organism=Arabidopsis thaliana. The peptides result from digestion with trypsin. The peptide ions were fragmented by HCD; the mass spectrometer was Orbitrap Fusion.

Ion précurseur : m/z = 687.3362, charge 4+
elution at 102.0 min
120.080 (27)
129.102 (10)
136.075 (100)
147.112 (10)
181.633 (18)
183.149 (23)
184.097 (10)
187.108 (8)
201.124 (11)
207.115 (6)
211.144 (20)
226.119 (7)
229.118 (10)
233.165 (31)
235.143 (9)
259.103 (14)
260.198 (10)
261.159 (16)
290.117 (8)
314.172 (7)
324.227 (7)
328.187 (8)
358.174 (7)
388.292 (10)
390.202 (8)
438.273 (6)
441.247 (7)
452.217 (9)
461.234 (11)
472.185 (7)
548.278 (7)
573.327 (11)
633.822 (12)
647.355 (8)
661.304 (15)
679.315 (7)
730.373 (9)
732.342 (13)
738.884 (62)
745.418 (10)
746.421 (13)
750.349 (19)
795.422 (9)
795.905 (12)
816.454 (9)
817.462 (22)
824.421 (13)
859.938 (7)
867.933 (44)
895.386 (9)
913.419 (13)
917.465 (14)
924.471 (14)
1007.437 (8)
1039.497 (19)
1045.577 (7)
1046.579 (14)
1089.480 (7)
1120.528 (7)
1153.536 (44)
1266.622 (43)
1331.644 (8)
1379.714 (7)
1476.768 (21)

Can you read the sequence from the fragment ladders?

A precursor at m/z 687.3362 with charge 4+ means a neutral mass of 2745.316 Da.

y ladder, starting at 19.018 for water plus a proton, read from the C-terminus:
y1 147.112: +128.094 = K
y2 260.198: +113.086 = L/I
y3 388.292: +128.094 = K
y ion 795.422: +407.130 = an unresolved gap
y ion 924.471: +129.049 = E
y ion 1039.497: +115.026 = D
y ion 1153.536: +114.039 = N
y ion 1266.622: +113.086 = L/I
y ion 1379.714: +113.092 = L/I
y ion 1476.768: +97.054 = P
Spacing between the final y ion and MH+: 1269.55 = an unresolved gap

The b-ion series, read from the N-terminus, with a start of 1.007 (one proton):
b2 261.159: +260.152 = possibly F + L/I (order not shown)
b3 390.202: +129.043 = E
b4 461.234: +71.032 = A
b5 548.278: +87.044 = S
b6 679.315: +131.037 = M
b7 750.349: +71.034 = A
b8 913.419: +163.070 = Y

Given the precursor mass, the b ion at 913.419 and the y ion at 1476.768 break bonds that are 357.14 apart: an unresolved gap

The steps fix <gap 260.152>EASMAY<gap 357.14>PLLNDE<gap 407.130>KLK, where a mass stands for residues that they leave open. L = Leu or Ile.

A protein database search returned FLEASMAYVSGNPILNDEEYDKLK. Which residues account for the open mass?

260.152 = FL (calculated 260.152)
357.14 = VSGN (calculated 357.165)
407.130 = EYD (calculated 407.133)
Peptide mass: 2745.321 Da (calculated).

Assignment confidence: 99%
Annotated peaks:
  120.080 Imm-F
  129.102 y1-H2O
  136.075 Imm-Y
  147.112 y1
  183.149 PI-CO internal
  187.108 VS internal
  211.144 PI internal
  233.165 a2
  259.103 SGN internal
  260.198 y2
  261.159 b2
  290.117 ASM internal
  314.172 LEA internal
  324.227 PIL internal
  358.174 VSGN internal
  388.292 y3
  390.202 b3
  438.273 NPIL internal
  461.234 b4
  548.278 b5
  633.822 y10++
  661.304 b6-H2O
  679.315 b6
  730.373 y12-NH3++
  732.342 b7-H2O
  738.884 y12++
  750.349 b7
  795.422 y6
  795.905 y13++
  824.421 y14++
  867.933 y15++
  895.386 b8-H2O
  913.419 b8
  917.465 y16++
  924.471 y7
  1039.497 y8
  1153.536 y9
  1266.622 y10
  1379.714 y11
  1476.768 y12